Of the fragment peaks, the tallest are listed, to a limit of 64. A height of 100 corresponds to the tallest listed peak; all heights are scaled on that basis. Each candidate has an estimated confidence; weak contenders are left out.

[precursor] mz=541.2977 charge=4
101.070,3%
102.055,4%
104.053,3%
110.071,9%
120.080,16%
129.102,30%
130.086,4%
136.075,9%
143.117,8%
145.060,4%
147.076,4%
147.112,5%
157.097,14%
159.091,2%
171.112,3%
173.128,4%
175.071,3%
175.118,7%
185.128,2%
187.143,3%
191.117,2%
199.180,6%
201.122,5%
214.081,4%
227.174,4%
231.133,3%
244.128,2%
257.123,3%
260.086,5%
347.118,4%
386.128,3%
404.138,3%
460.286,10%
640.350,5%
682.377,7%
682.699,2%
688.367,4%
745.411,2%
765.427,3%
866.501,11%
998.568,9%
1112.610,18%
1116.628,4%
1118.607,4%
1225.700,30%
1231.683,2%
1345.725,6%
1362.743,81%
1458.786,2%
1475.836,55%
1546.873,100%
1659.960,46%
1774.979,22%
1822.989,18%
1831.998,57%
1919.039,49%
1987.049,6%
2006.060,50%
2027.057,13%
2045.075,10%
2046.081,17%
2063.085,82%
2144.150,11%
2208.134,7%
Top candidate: VGSSGDIALHLNPRIGDSVVR, 99%
Calculated mass: 2161.1604 Da | Explained intensity: 81% | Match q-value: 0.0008 | Species: Mus musculus | Neutral mass: 2161.162 Da | Order taken from the database: P13-R14, I15-D17, S18-V20
Matched peaks: 175.118 [y1+], 460.286 [y4+], 745.411 [y7+], 998.568 [y9+], 1112.610 [y10+], 1225.700 [y11+], 1362.743 [y12+], 1475.836 [y13+], 1546.873 [y14+], 1659.960 [y15+], 1774.979 [y16+], 1831.998 [y17+], 1919.039 [y18+], 640.350 [y18+++], 2006.060 [y19+], 2063.085 [y20+], 688.367 [y20+++], 157.097 [b2+], 244.128 [b3+], 1345.725 [y12-NH3+], 765.427 [y14-NH3++], 2045.075 [y20-H2O+], 2046.081 [y20-NH3+], 129.102 [a2+], 143.117 [internal IG-CO], 145.060 [internal GS], 147.076 [internal SS-CO], 171.112 [internal IG], 175.071 [internal SS], 185.128 [internal IA], 260.086 [internal SGD], 347.118 [internal SSGD], 110.071 [H immonium]

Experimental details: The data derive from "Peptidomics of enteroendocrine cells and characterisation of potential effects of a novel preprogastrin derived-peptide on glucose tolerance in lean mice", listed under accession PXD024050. Sampled organism(s): Mus musculus. Data were acquired on peptides that had not been treated with a protease. The experiment used Q Exactive as its mass spectrometer.